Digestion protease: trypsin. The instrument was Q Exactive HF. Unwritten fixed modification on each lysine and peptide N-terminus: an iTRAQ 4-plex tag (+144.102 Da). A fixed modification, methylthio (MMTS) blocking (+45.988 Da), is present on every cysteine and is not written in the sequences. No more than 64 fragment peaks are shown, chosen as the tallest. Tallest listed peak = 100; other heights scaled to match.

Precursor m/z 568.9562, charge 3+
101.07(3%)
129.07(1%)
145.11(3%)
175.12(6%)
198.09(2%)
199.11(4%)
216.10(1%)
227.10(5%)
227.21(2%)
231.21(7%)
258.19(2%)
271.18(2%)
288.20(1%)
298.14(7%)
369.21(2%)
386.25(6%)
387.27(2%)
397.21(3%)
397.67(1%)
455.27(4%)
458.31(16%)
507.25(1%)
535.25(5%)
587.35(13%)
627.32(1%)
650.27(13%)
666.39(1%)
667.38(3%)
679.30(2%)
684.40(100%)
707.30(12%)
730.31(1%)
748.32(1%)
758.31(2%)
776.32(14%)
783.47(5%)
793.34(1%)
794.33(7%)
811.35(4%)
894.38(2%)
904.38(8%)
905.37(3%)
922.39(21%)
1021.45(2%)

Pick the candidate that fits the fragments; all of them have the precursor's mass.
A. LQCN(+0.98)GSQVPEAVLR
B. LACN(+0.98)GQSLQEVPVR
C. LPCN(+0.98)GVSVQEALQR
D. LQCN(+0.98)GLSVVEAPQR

A; LQCN(+0.98)GSQVPEAVLR.

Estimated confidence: firm, 99%
Interpreted peaks:
ion	m/z
y6	684.40
b7	922.39
y4	458.31
b6-H2O	776.32
b4	650.27
y5	587.35
b5	707.30
b7-H2O	904.38
b6	794.33
int. PEA	298.14
y1	175.12
b2	386.25
y7	783.47
b3	535.25
int. PE	227.10
int. PE-CO	199.11
y6-NH3	667.38
imm. Q	101.07
int. VPEA	397.21
intact tag	145.11
b7-NH3	905.37
b1	258.19
a5	679.30
b8	1021.45
y3	387.27
y2-NH3	271.18
int. SQ-H2O	198.09
y2	288.20
int. SQ	216.10
a3	507.25
y6-H2O	666.39